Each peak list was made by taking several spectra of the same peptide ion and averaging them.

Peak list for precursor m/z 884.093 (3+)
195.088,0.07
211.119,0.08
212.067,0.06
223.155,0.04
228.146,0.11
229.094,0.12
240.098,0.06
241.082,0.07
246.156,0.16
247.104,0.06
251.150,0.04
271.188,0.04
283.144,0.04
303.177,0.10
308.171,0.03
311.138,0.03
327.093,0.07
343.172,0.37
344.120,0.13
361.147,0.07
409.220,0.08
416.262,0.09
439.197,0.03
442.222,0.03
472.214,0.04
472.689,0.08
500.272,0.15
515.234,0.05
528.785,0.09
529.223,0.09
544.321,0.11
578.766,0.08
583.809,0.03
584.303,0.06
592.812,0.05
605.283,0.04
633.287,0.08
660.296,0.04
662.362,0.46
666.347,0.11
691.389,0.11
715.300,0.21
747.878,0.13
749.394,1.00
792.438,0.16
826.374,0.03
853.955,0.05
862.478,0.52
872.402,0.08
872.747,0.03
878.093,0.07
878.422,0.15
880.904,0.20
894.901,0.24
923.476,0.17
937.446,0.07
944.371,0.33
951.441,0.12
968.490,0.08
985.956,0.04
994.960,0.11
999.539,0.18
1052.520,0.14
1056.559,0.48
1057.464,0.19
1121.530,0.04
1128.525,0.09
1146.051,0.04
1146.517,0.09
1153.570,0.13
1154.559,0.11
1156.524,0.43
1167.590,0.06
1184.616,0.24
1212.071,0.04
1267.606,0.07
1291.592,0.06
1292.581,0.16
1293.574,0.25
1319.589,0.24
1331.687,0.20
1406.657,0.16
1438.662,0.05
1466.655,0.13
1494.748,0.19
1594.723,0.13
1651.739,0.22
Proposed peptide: ARN[Deamidated]EQDGGDLVYFQGHISPGVYAR
Confidence: high, 99%
Could also be: -
Modified residues: deamidation on N3; Molecular formula: C116H172N34O38; Calculated monoisotopic mass: 2649.2572 Da; Intensity explained: 73%; Order not shown by the fragments: A1-R2, Q5-D6, G7-D9, P19-V21, A23-R24
Interpreted peaks: 246.156 = y2, 409.220 = y3, 662.362 = y6, 749.394 = y7, 862.478 = y8, 999.539 = y9, 500.272 = y9++, 1056.559 = y10, 528.785 = y10++, 1184.616 = y11, 592.812 = y11++, 1331.687 = y12, 666.347 = y12++, 1494.748 = y13, 747.878 = y13++, 853.955 = y15++, 968.490 = y18++, 1154.559 = y21++, 1212.071 = y22++, 228.146 = b2, 343.172 = b3, 472.214 = b4, 715.300 = b6, 944.371 = b9, 472.689 = b9++, 1057.464 = b10, 1156.524 = b11, 578.766 = b11++, 1319.589 = b12, 660.296 = b12++, 1466.655 = b13, 1594.723 = b14, 1651.739 = b15, 826.374 = b15++, 894.901 = b16++, 951.441 = b17++, 994.960 = b18++, 1121.530 = b21++, 1167.590 = y11-NH3, 583.809 = y11-H2O++, 584.303 = y11-NH3++, 1146.051 = y21-NH3++, 211.119 = b2-NH3, 985.956 = b18-H2O++, 1128.525 = a11, 1291.592 = a12, 1438.662 = a13, 878.093 = precursor-H2O+++, 878.422 = precursor-NH3+++, 195.088 = internal GH, 223.155 = internal HI-CO, 251.150 = internal HI, 283.144 = internal YF-CO, 308.171 = internal GHI, 311.138 = internal YF, 439.197 = internal YFQ

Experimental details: Biological source: Escherichia coli. Fragmentation by HCD.